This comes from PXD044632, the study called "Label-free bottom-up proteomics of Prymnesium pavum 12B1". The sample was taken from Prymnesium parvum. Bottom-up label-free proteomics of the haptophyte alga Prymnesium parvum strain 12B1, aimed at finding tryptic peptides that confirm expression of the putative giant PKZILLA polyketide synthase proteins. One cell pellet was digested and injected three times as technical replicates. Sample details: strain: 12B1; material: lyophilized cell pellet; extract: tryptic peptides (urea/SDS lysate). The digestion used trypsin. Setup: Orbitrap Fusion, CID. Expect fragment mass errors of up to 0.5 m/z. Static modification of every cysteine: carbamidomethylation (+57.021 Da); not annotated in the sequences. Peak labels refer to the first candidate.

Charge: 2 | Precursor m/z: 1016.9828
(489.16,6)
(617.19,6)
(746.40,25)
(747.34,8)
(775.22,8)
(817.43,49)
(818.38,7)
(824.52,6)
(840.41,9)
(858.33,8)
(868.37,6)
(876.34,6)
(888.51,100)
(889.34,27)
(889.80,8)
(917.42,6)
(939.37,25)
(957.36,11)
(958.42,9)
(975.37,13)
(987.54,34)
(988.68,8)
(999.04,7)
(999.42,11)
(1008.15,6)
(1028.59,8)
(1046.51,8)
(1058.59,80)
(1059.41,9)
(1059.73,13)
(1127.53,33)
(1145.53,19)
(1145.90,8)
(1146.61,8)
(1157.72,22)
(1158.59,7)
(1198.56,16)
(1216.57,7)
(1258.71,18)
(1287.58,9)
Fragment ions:
888.51 y(9)
1058.59 y(11)
817.43 y(8)
987.54 y(10)
1127.53 b(11)-18
889.34 y(9)+i
746.40 y(7)
1157.72 y(12)
1145.53 b(11)
1258.71 y(13)
1198.56 b(12)-18
975.37 b(9)
957.36 b(9)-18
1287.58 b(13)
1059.41 y(11)+i
1028.59 b(10)-18
988.68 y(10)+i
858.33 b(8)-18
1046.51 b(10)
775.22 b(7)
1216.57 b(12)
1158.59 y(12)+i
818.38 y(8)+i
1008.15 parent-18(2+)
876.34 b(8)
489.16 y(5)
Likeliest peptide: SVSDEEQTVAVAAEQEAAAK
Assignment confidence: 90%
Modified residues: none
Precursor mass error: -4.2 ppm
Matched intensity: 80%
Cleavages seen: 8 of 19
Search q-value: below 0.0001
Source protein: Uncharacterized protein (AB1Y20_004799, A0AB34IZ53)
Species: Prymnesium parvum
Neutral mass: 2031.951 Da